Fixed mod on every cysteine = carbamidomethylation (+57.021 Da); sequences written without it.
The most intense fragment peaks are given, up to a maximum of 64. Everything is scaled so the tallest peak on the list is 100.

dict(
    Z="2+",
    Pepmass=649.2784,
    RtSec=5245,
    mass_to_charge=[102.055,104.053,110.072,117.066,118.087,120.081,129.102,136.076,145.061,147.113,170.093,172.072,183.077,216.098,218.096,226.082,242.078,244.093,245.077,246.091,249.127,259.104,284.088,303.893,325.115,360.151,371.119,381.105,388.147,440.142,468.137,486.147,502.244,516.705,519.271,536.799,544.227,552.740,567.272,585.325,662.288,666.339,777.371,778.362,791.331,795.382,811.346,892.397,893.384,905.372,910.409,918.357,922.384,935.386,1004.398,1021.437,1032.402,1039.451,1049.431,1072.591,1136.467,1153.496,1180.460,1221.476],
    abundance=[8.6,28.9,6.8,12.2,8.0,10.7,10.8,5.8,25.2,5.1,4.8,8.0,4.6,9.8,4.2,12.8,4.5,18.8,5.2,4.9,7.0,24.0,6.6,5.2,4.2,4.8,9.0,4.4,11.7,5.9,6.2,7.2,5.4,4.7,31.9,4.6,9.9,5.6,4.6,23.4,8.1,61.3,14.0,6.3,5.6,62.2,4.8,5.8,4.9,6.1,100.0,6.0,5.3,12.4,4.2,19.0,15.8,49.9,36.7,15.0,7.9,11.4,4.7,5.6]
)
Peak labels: {"immonium E": 102.06, "immonium M": 104.05, "a2": 117.07, "y1": 118.09, "immonium F": 120.08, "b2": 145.06, "GN internal": 172.07, "NE-28 internal": 216.10, "NM-28 internal": 218.10, "NE-18 internal": 226.08, "b3-17": 242.08, "NE internal": 244.09, "ED internal": 245.08, "NM internal": 246.09, "y2": 249.13, "b3": 259.10, "a4": 360.15, "b4-17": 371.12, "b4": 388.15, "b5-17": 486.15, "y4-17": 502.24, "b9-17^2": 516.71, "y4": 519.27, "y5": 666.34, "y6-18": 777.37, "y6-17": 778.36, "y6": 795.38, "y7-18": 892.40, "y7-17": 893.38, "y7": 910.41, "b8-17": 918.36, "b8": 935.39, "y8-18": 1021.44, "b9-17": 1032.40, "y8": 1039.45, "b9": 1049.43, "y9-17": 1136.47, "y9": 1153.50, "b10": 1180.46}
Likeliest peptide: SGNEDEFRNMV (very high, 99%)
Formula: C52H80N16O21S | Calculated monoisotopic mass: 1296.5405 Da | Intensity explained: 80% | Bonds covered: 9 of 10 | Observed mass: 1296.542 Da | Stretches of unproven order: S1-G2

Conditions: The sample was obtained from Homo sapiens. Sample conditions: material: stimulated saliva; extract: LysC and trypsin digest; method: nano-LC C18 reversed phase, Q Exactive HF, top12 DDA HCD. Tandem mass spectra were obtained by HCD.